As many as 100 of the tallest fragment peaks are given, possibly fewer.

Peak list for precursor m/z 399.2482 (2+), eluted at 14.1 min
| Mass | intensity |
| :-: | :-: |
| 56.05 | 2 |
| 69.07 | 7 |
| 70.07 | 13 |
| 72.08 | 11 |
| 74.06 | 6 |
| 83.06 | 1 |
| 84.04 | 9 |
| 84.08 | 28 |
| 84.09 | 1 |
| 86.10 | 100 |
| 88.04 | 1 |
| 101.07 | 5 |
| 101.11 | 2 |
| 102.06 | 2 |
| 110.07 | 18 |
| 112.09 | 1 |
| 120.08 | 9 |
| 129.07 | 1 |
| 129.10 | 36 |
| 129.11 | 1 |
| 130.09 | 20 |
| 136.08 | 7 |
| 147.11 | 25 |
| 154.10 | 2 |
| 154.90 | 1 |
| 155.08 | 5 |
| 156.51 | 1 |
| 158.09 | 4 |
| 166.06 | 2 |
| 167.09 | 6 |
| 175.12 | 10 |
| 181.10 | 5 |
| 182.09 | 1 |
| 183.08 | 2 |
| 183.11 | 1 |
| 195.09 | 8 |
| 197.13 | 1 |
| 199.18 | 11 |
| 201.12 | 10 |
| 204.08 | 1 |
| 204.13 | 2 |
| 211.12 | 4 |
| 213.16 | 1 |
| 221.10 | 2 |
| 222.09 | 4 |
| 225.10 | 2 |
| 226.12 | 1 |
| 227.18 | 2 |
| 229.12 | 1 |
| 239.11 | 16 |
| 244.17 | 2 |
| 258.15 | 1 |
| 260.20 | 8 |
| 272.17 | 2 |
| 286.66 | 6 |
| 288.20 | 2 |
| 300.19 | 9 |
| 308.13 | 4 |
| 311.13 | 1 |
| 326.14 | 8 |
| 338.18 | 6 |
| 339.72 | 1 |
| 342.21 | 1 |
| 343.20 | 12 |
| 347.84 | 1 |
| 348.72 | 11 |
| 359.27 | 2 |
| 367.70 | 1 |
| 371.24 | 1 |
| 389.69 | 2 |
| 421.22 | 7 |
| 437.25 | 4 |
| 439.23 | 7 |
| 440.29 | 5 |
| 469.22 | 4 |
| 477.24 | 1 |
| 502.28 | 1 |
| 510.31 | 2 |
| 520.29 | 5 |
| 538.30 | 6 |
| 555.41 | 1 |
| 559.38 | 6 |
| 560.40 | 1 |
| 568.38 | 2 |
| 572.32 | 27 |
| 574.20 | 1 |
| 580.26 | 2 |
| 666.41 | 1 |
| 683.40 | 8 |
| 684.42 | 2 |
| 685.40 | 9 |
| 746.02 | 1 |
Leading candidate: THSIVIK
Confidence in the match: 99%
Modifications: none
Calculated mass: 796.4807 Da
Intensity explained: 62%
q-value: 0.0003
Order taken from the database: none
Fragment ions: 72.08 immonium V | 74.06 a1 | 84.08 immonium K-NH3 | 86.10 immonium L/I | 101.11 immonium K | 110.07 immonium H | 129.10 y1-H2O | 130.09 y1-NH3 | 147.11 y1 | 183.11 int SI-H2O | 201.12 int SI | 211.12 a2 | 213.16 int IV | 221.10 b2-H2O | 225.10 int HS | 239.11 b2 | 260.20 y2 | 300.19 int SIV | 308.13 b3-H2O | 326.14 b3 | 338.18 int HSI | 339.72 y6-H2O++ | 348.72 y6++ | 359.27 y3 | 421.22 b4-H2O | 437.25 int HSIV | 439.23 b4 | 510.31 a5 | 520.29 b5-H2O | 538.30 b5 | 559.38 y5

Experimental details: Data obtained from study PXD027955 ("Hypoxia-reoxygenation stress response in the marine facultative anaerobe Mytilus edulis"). Biological source: Mytilus edulis. Digestive gland mitochondria; Pro-Q Diamond phosphoprotein enrichment; short SDS-PAGE, in-gel reduction, alkylation, trypsin digestion, StageTip cleanup; nano-LC reversed phase ESI-MS/MS on Q Exactive Plus, label-free. Sample details: material: digestive gland mitochondria; extract: phosphoprotein enrichment; treatment: hypoxia-reoxygenation (10 min anoxia, 15 min reoxygenation). Enzymatic digestion was performed using trypsin.